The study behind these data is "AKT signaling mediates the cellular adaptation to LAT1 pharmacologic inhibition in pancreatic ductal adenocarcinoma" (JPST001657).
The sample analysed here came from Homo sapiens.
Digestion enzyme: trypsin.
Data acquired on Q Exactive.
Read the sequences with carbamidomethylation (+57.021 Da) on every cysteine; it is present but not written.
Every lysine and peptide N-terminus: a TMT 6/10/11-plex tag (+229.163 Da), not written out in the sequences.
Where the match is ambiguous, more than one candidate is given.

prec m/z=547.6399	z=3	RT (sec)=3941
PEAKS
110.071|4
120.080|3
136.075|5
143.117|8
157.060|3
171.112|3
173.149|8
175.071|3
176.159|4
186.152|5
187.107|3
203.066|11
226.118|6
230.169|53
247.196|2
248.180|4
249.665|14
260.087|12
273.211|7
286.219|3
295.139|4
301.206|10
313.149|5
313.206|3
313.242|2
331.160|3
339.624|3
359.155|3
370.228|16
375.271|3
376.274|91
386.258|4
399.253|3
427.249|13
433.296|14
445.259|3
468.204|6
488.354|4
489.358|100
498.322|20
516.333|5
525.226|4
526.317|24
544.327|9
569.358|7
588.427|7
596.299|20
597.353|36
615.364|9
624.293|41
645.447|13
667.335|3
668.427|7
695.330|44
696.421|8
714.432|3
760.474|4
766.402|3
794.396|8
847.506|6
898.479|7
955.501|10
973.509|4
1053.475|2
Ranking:
#1 AS(ph)GVAVSDGVIK: 99%
Chemical formula: C63[13C]8H124N15[15N]2O24P
Calculated monoisotopic mass: 1639.8952 Da
Share of listed intensity explained: 77%
Taxon: Homo sapiens
Measured neutral mass: 1639.898 Da
Order not shown by the fragments: none
Fragment matches: 143.117: internal VA-28, 171.112: internal VA, 175.071: internal SD-28, 187.107: internal VS, 203.066: internal SD, 230.169: tag ion, 260.087: internal SDG, 273.211: a1, 301.206: b1, 359.155: internal VSDG, 370.228: b2-98, 376.274: y1, 427.249: b3-98, 468.204: b2, 489.358: y2, 525.226: b3, 526.317: b4-98, 588.427: y3, 596.299: a4, 597.353: b5-98, 624.293: b4, 645.447: y4, 667.335: a5, 695.330: b5, 696.421: b6-98, 760.474: y5, 766.402: a6, 794.396: b6, 847.506: y6, 898.479: b8-98, 955.501: b9-98, 1053.475: b9